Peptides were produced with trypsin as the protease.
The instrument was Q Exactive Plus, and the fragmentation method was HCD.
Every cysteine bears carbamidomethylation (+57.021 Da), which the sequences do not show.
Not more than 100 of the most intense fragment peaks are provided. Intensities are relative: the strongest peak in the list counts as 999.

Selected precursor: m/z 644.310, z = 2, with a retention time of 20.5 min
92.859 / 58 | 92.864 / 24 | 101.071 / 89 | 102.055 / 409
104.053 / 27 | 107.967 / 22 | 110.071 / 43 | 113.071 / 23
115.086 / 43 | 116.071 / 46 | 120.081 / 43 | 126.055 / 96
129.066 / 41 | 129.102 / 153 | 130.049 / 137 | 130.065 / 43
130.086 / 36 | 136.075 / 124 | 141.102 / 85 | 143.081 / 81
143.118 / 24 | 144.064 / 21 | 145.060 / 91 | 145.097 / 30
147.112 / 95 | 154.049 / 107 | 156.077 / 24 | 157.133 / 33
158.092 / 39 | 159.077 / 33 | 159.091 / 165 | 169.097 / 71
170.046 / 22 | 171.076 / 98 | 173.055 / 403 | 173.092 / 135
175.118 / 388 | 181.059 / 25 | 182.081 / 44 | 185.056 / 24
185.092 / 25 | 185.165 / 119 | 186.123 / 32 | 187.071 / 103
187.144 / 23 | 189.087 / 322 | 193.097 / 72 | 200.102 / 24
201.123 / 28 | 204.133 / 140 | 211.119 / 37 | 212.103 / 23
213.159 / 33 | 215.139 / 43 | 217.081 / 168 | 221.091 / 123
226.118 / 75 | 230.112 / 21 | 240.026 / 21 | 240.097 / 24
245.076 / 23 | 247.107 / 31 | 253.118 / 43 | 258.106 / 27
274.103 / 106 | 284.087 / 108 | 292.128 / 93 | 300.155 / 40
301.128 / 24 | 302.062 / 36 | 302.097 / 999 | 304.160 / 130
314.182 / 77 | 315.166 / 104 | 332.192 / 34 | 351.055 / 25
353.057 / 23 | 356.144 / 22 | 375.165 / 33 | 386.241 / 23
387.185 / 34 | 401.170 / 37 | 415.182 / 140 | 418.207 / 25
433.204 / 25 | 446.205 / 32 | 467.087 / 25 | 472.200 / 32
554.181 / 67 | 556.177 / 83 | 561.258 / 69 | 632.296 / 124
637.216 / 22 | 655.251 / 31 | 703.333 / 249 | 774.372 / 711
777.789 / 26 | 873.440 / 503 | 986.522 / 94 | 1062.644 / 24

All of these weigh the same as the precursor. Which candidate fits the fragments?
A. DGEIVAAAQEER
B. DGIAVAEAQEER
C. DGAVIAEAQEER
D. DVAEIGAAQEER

Final answer: A, DGEIVAAAQEER.

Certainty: confident, 99%
Peak assignments:
y1 175.118
y2 304.160
y3 433.204
y4 561.258
y5 632.296
y6 703.333
y7 774.372
y8 873.440
y9 986.522
b2 173.055
b3 302.097
b4 415.182
y1-NH3 158.092
b3-H2O 284.087
a2 145.060
a3 274.103
a4 387.185
int AA-CO 115.086
int AA 143.081
int GE-CO 159.077
int IV-CO 185.165
int GE 187.071
int AQ 200.102
int IV 213.159
int QE-CO 230.112
int QE-H2O 240.097
int QE 258.106
int GEI 300.155
immonium Q 101.071
immonium E 102.055